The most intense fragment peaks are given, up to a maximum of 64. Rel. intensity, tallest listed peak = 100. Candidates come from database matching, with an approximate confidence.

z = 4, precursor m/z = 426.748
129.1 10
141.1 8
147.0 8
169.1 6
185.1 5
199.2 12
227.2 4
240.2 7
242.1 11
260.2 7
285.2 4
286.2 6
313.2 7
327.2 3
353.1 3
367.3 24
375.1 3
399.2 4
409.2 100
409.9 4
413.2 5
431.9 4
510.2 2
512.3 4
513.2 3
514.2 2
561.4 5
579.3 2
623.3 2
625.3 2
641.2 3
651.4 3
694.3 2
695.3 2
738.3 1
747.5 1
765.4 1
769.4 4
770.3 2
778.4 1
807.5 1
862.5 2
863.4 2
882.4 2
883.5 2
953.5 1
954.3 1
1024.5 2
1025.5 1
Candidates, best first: {"LIADVAPAAIKEHDIK": "99%"}
PTMs: none | Molecular formula: C77H130N20O23 | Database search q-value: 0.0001 | Measured neutral mass: 1702.963 Da | Stretches of unproven order: A3-D4, V5-A6, A9-I10, E12-H13
Assigned peaks:
129.1  y1-H2O
147.0  y1
199.2  a2
227.2  b2
242.1  y2-H2O
260.2  y2
367.3  b8-H2O++
375.1  y3
413.2  b4
561.4  y10++
623.3  y5-H2O
641.2  y5
769.4  y6
770.3  y6 isotope
953.5  y8
1024.5  y9
1025.5  y9 isotope

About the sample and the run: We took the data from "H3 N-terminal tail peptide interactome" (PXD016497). The origin of the sample is Xenopus laevis. Sample conditions: material: egg extract; extract: biotinylated H3.3 N-terminal tail peptide pull-down, streptavidin beads. Digested with trypsin. How were the spectra acquired? On Orbitrap Fusion, using HCD. The fragment scans are low resolution (about ±0.5 m/z).